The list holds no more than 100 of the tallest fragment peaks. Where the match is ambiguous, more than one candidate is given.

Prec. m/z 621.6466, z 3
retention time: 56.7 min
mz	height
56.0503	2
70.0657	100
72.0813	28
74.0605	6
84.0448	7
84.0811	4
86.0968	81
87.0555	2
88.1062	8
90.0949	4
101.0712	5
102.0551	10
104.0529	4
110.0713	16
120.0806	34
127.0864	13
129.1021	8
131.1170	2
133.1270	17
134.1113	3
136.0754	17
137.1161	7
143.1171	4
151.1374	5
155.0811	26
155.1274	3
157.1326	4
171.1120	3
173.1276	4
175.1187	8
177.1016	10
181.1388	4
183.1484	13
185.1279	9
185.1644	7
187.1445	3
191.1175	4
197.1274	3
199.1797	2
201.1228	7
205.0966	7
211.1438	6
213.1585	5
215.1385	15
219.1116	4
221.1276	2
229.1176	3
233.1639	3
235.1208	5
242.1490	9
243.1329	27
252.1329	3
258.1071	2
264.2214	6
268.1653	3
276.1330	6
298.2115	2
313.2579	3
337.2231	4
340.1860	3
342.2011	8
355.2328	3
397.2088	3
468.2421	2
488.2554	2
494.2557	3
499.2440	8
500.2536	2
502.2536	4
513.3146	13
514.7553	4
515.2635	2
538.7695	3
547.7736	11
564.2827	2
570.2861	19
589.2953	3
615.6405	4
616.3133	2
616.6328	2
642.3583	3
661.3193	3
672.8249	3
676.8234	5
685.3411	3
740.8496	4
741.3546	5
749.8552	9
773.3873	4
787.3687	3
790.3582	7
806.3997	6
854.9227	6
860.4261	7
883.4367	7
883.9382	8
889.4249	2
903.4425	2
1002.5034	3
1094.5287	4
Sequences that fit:
1. PGPLEQFPHSMEPQLR [very high]
Modifications: none; Elemental formula: C83H127N23O24S; Calculated mass: 1861.9145 Da; Precursor error: +1.9 ppm; Protein: mRNA turnover protein 4 homolog (MRTO4, Q9UKD2); Species: Homo sapiens; Precursor neutral mass: 1861.918 Da
Identified fragments: imm(P) (70.07), imm(E-H2O) (84.04), imm(L/I) (86.10), imm(Q) (101.07), imm(E) (102.06), imm(M) (104.05), imm(H) (110.07), imm(F) (120.08), a2 (127.09), b2 (155.08), y1 (175.12), PL-CO internal (183.15), PL internal (211.14), LE-CO internal (215.14), QL internal (242.15), LE internal (243.13), b3 (252.13), EQ internal (258.11), GPL internal (268.17), QF internal (276.13), PLE internal (340.19), GPLE internal (397.21), PLEQ internal (468.24), b5 (494.26), y8++ (499.24), b9++ (502.25), y4 (513.31), y9-H2O++ (538.77), y9++ (547.77), y14+++ (570.29), y15+++ (589.30), parent-H2O+++ (615.64), y5 (642.36), y11-NH3++ (676.82), y11++ (685.34), y12-H2O++ (740.85), y12-NH3++ (741.35), y12++ (749.86), y6 (773.39), y13++ (806.40), y14++ (854.92), y7 (860.43), y15++ (883.44), y15++ isotope (883.94), y9 (1094.53)

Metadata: Sample from Homo sapiens. Conditions of this sample: strain: U2OS; material: cells; method: SILAC labelling, Q Exactive. The spectra were recorded with HCD fragmentation.